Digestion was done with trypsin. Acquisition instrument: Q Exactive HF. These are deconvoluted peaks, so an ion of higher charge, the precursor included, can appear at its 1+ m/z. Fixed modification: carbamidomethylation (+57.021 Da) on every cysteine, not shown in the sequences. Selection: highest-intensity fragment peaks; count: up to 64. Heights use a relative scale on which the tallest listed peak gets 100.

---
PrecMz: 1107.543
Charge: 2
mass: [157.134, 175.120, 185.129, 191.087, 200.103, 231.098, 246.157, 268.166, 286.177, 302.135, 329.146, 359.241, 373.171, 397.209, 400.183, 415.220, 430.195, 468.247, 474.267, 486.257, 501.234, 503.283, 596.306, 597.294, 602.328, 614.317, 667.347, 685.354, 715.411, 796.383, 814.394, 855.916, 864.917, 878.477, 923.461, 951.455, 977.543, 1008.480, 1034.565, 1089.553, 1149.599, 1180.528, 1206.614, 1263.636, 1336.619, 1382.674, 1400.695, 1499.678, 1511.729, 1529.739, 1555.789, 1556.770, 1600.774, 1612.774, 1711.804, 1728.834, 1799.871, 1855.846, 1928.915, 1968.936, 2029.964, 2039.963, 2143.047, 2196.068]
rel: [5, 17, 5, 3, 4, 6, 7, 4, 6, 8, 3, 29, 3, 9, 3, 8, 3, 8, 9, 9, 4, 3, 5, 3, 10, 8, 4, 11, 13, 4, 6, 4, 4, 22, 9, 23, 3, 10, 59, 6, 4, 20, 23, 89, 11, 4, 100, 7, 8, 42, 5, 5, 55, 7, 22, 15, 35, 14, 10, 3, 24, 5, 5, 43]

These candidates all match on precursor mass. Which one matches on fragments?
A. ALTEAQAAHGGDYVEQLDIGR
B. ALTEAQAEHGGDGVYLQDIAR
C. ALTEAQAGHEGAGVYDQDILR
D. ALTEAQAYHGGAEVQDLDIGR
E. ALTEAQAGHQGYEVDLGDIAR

The answer is B. Matches among the b and y ions: 16 for A, 37 for B, 19 for C, 16 for D and 21 for E.

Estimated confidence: 0.99
Identified fragments: 175.120 y1 +R, 246.157 y2 +A, 359.241 y3 +I, 474.267 y4 +D, 602.328 y5 +Q, 715.411 y6 +L, 878.477 y7 +Y, 977.543 y8 +V, 1034.565 y9 +G, 1149.599 y10 +D, 1206.614 y11 +G, 1263.636 y12 +G, 1400.695 y13 +H, 1529.739 y14 +E, 1600.774 y15 +A, 1728.834 y16 +Q, 864.917 y16++, 1799.871 y17 +A, 1928.915 y18 +E, 2029.964 y19 +T, 2143.047 y20 +L, 185.129 b2 +AL, 286.177 b3 +T, 415.220 b4 +E, 486.257 b5 +A, 614.317 b6 +Q, 685.354 b7 +A, 814.394 b8 +E, 951.455 b9 +H, 1008.480 b10 +G, 1180.528 b12 +GD, 1336.619 b14 +GV, 1499.678 b15 +Y, 1612.774 b16 +L, 1855.846 b18 +QD, 1968.936 b19 +I, 2039.963 b20 +A, 1382.674 y13-H2O, 1511.729 y14-H2O, 1711.804 y16-NH3, 855.916 y16-H2O++, 268.166 b3-H2O, 397.209 b4-H2O, 468.247 b5-H2O, 596.306 b6-H2O, 597.294 b6-NH3, 667.347 b7-H2O, 796.383 b8-H2O, 157.134 a2, 923.461 a9, 200.103 internal AQ, 231.098 internal TE, 302.135 internal TEA, 329.146 internal EAQ, 400.183 internal EAQA, 430.195 internal TEAQ